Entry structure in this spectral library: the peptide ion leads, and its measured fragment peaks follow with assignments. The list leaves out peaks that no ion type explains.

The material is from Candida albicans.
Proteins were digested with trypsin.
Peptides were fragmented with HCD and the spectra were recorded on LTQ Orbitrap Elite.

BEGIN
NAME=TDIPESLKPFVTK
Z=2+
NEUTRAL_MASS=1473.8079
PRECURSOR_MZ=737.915
Ion m/z	rel. int.	annotation
102.056	187	imm E
120.082	505	imm F
129.103	1000	y1-H2O
130.087	512	y1-NH3
147.114	906	y1
189.088	173	a2
217.083	640	b2
248.162	229	y2
573.336	624	y10^2
591.356	418	y5
919.575	171	y8
1145.666	353	y10
END
Confidence: confident, 99%

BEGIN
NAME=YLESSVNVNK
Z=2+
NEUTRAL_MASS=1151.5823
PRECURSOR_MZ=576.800
Ion m/z	rel. int.	annotation
129.103	246	y1-H2O
130.087	108	y1-NH3
136.076	1000	imm Y
147.114	150	y1
249.161	477	a2
261.157	134	y2
277.156	116	b2
474.272	62	y4
747.405	88	y7
876.447	136	y8
END
Confidence: confident, 99%